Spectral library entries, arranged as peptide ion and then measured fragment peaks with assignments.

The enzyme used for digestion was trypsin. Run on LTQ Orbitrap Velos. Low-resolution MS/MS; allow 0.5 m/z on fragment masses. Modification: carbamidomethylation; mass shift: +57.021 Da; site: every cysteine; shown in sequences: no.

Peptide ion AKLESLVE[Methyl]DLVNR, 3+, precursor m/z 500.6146
288.20=14 289.18=32[y2]
357.27=12 371.40=53[b7++]
373.22=11 380.34=41[y6++]
388.29=100[y3] 389.27=19[y3 isotope]
428.40=14 429.56=18
433.64=9 439.37=11
442.60=50[b8++] 443.32=20
451.32=17 455.35=11
456.38=12 457.36=10
466.38=10 467.42=10
470.50=10 471.33=10
472.32=18 473.24=27
477.49=13 478.55=14
481.34=19 482.37=36
483.38=35 484.35=28
485.43=13 486.57=12
487.58=14 488.68=12
489.60=14 490.54=26
491.49=26[b9-H2O++] 529.60=13
533.40=18 542.67=33
543.41=14 547.71=13
555.67=12 556.94=95[b10++]
558.14=13 562.59=10
563.46=10 582.41=11
606.55=26[b11++] 616.40=63[y5]
617.45=18[y5 isotope] 642.43=31[b6]
643.44=17[b6 isotope] 646.45=12
663.12=11 664.02=10
671.18=10 685.45=11
709.08=28 741.46=60[b7]
742.46=19[b7 isotope] 759.44=38[y6]
760.43=12[y6 isotope] 999.53=10[b9]
Probability: 90%